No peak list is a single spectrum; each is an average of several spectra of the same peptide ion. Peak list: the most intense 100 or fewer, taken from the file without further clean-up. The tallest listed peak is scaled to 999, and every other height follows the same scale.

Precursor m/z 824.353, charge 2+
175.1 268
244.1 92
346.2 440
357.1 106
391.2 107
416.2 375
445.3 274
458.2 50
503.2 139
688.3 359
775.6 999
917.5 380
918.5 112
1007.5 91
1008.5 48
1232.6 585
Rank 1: NDWSLDNDNEVGNR
Assignment confidence: 0.99
Lower-ranked matches: nothing close
Elemental formula: C66H98N22O28 | Calculated mass: 1646.6921 Da | Intensity explained: 66% | Bonds covered: 7 of 13 | Residues whose order the peaks leave open: N1-W3, L5-D6, N7-D8, N9-E10, G12-N13
Fragment annotation:
* 175.1 = y_1
* 346.2 = y_3
* 416.2 = b_3
* 445.3 = y_4
* 503.2 = b_4
* 688.3 = y_6
* 917.5 = y_8
* 918.5 = y_8 isotope
* 1232.6 = y_11

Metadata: Derived from Zea mays. Fragmentation technique: HCD. Fragment m/z values are accurate only to about 0.5.